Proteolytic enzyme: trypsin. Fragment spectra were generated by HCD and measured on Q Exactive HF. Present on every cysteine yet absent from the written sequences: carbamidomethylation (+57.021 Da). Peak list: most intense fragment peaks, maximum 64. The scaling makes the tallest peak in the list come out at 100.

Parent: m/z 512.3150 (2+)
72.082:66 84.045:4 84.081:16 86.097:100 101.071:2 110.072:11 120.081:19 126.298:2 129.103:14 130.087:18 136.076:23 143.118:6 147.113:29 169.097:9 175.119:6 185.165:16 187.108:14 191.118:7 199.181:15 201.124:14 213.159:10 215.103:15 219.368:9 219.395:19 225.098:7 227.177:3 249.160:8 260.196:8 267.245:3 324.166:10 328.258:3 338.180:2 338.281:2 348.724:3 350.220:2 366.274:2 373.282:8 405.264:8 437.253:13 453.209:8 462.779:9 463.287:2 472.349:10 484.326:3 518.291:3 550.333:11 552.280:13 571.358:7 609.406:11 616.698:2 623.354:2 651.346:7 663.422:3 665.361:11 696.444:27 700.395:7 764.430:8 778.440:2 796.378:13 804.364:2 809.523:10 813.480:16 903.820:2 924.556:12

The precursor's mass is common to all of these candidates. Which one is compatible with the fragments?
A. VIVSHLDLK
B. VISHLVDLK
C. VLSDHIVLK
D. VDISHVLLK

D, i.e. VDISHVLLK. b and y ions matched in the spectrum: 6 for A, 8 for B, 10 for C and 15 for D.

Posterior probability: 0.99
Peaks accounted for:
- 86.097: immonium L/I
- 72.082: immonium V
- 147.113: y1
- 696.444: y6
- 130.087: y1-NH3
- 185.165: internal VL-CO
- 84.081: immonium K-NH3
- 199.181: internal LL-CO
- 215.103: b2
- 129.103: y1-H2O
- 187.108: a2
- 201.124: internal IS
- 552.280: b5
- 437.253: internal ISHV
- 924.556: y8
- 609.406: y5
- 110.072: immonium H
- 324.166: internal SHV
- 809.523: y7
- 472.349: y4
- 213.159: internal VL
- 462.779: y8(2+)
- 373.282: y3
- 260.196: y2
- 453.209: internal DISH
- 405.264: y7(2+)
- 764.430: b7
- 651.346: b6
- 225.098: internal SH
- 348.724: y6(2+)
- 227.177: internal LL
- 338.180: internal ISH
- 623.354: a6
- 350.220: internal HVL